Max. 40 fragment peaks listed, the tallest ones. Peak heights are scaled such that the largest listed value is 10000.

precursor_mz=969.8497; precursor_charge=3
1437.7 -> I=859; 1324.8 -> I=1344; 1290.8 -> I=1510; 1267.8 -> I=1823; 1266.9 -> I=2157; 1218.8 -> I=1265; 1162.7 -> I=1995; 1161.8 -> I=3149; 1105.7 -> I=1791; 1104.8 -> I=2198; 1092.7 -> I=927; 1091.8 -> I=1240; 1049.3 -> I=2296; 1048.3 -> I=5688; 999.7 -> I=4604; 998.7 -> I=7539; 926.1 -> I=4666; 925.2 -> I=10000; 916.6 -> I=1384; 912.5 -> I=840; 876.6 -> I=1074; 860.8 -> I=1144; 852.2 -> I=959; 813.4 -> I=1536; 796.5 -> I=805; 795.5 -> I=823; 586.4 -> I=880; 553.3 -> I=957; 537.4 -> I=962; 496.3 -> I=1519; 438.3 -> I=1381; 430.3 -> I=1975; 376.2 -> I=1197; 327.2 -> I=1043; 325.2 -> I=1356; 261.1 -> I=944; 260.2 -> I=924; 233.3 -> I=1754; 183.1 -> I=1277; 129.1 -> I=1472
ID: LFDPINLVFPPGGRNPPSSDELDGIIK (prob. 90%)
Calculated mass: 2906.5178 Da
Mass error: +3.3 ppm
Intensity explained: 56%
Backbone bonds with an ion: 11 of 26
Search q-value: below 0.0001
From protein: Conserved oligomeric Golgi complex subunit 5 (COG5, Q9UP83)
Observed mass: 2906.527 Da
Explained peaks:
129.1	y1-18
233.3	a2
260.2	y2
261.1	b2
376.2	b3
430.3	y4
586.4	b5
795.5	b7-18
813.4	b7
876.6	y17^2
912.5	b8
916.6	b17^2
925.2	y18^2
998.7	y19^2
1048.3	y20^2
1104.8	y21^2
1161.8	y22^2
1266.9	y24^2

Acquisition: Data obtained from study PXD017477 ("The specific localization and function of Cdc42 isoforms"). The sample under study is from Homo sapiens. Digestion: trypsin. MS/MS on Orbitrap Fusion, fragmentation by HCD. The fragment scans are low resolution (about ±0.5 m/z).